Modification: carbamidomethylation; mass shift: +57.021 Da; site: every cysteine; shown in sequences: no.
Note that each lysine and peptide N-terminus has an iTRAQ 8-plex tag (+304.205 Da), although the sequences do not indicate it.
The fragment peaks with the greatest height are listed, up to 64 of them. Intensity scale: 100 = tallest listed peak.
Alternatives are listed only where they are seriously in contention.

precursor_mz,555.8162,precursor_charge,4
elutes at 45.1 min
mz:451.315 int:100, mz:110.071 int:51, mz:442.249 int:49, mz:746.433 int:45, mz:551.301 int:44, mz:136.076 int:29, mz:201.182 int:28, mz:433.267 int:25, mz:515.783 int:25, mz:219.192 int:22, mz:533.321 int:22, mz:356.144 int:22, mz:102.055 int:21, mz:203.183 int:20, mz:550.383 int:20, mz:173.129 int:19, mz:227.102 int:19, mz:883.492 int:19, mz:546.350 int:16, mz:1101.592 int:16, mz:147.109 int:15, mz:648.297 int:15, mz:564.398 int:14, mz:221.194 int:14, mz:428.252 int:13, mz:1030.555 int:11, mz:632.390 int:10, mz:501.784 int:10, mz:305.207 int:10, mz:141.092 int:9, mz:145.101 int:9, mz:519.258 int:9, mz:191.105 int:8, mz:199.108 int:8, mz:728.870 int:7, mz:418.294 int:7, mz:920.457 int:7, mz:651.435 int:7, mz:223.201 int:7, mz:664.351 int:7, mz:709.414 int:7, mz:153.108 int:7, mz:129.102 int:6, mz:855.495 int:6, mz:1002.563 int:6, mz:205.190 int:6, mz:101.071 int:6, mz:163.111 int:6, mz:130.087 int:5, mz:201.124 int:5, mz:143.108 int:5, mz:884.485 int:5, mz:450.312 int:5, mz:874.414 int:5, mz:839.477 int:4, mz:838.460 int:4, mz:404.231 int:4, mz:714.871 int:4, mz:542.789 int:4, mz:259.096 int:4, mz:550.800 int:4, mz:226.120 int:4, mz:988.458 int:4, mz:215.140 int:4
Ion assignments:
* 451.315 = y1 +K
* 550.383 = y2 +V
* 651.435 = y3 +T
* 418.294 = b1 +L
* 533.321 = b2 +D
* 632.390 = b3 +V
* 746.433 = b4 +N
* 883.492 = b5 +H
* 442.249 = b5 2+
* 1030.555 = b6 +F
* 515.783 = b6 2+
* 1101.592 = b7 +A
* 551.301 = b7 2+
* 664.351 = b9 2+ +PE
* 728.870 = b10 2+ +E
* 542.789 = b7-NH3 2+
* 855.495 = a5
* 1002.563 = a6
* 173.129 = int(TV-CO)
* 199.108 = int(PE-CO)
* 201.124 = int(TV)
* 215.140 = int(LT)
* 227.102 = int(PE)
* 356.144 = int(PEE)
* 102.055 = immonium E
* 110.071 = immonium H
Top hit: LDVNHFAPEELTVK
Est. probability: 99%
Bond coverage: 12 of 13 | Observed mass: 2219.236 Da | Termini: one end was not made by the enzyme | Residues the ladder does not order: P8-E9

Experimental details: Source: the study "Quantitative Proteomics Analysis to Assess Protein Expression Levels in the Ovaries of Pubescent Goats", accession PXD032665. Material from Capra hircus was analysed. Recorded for this sample: strain: Anhui white goat; material: ovary; itraq mix: prepubertal and pubertal ovaries. The protease used was trypsin. The mass spectrometer used for acquisition was Q Exactive HF.